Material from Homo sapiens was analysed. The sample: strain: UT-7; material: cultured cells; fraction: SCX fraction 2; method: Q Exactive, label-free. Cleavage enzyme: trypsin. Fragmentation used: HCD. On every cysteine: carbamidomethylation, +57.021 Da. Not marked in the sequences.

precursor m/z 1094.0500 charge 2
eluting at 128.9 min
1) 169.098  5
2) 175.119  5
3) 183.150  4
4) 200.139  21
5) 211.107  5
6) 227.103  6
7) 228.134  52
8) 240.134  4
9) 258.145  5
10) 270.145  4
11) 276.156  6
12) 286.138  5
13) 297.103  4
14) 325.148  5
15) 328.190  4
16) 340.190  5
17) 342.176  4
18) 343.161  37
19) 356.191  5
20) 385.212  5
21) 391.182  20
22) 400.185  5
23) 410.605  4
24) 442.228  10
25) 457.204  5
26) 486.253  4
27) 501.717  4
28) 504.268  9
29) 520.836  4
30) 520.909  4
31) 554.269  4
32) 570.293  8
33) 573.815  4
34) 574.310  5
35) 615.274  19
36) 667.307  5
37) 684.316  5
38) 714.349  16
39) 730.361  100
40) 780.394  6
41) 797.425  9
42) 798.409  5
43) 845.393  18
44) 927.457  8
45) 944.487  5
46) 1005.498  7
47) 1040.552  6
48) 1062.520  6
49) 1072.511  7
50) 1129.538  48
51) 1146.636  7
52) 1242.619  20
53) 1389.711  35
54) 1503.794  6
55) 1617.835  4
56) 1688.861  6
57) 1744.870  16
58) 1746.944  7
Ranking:
  NLDVGANIFIGNLDPEIDEK via the M+1 peak | 90%
Calculated monoisotopic mass: 2185.0903 Da | Matched intensity: 74% | Backbone bonds with an ion: 13 of 19 | Protein's organism: Homo sapiens | Measured neutral mass: 2186.085 Da (M+1 peak)
Assignments:
200.139 → a2
211.107 → b2-NH3
227.103 → internal PE
228.134 → b2
258.145 → y2-H2O
276.156 → y2
325.148 → b3-H2O
342.176 → internal VGAN
343.161 → b3
356.191 → internal GANI
391.182 → y3
400.185 → internal GNLD
442.228 → b4
486.253 → y4-H2O
504.268 → y4
570.293 → b6
667.307 → b7-NH3
730.361 → y6
780.394 → b8-NH3
797.425 → b8
845.393 → y7
927.457 → b9-NH3
944.487 → b9
1040.552 → b10-NH3
1072.511 → y9
1129.538 → y10
1242.619 → y11
1389.711 → y12
1744.870 → y16